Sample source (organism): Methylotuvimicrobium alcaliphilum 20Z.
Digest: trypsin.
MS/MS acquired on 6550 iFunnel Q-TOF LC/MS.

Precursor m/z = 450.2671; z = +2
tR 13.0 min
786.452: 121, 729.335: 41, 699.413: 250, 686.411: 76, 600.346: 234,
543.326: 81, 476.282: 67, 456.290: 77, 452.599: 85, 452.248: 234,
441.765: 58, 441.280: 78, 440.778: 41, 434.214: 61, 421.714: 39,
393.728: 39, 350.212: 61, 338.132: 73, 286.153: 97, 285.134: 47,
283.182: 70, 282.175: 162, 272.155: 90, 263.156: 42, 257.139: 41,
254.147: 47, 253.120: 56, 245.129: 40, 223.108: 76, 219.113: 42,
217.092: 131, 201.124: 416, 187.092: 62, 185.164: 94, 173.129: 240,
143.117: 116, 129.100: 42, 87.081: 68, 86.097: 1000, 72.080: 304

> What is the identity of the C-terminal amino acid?
R, arginine.

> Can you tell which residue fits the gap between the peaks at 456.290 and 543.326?
The gap comes to 87.036. The residue that fits is serine (S), residue mass 87.032.

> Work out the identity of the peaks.
72.08 [V immonium]; 86.10 [L/I immonium]; 173.13 [a2]; 201.12 [b2]; 263.16 [y5-H2O++]; 350.21 [y7++]; 393.73 [y8++]; 456.29 [y4]; 543.33 [y5]; 600.35 [y6]; 699.41 [y7]; 786.45 [y8]

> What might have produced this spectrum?
ISVGSPIAR
Confidence in the match: near certain, 99%